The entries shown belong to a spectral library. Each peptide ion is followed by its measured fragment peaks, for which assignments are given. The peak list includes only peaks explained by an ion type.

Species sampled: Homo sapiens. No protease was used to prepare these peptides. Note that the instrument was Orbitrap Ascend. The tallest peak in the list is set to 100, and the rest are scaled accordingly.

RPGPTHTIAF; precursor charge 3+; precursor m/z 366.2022
110.071 12 immonium H
120.081 100 immonium F
166.086 38 y1
254.162 6 b2
360.200 7 precursor-H2O^3
509.285 11 b5
646.344 46 b6
729.382 100 b7-H2O
747.387 71 b7
842.464 13 b8-H2O
931.513 11 b9
Match confidence: firm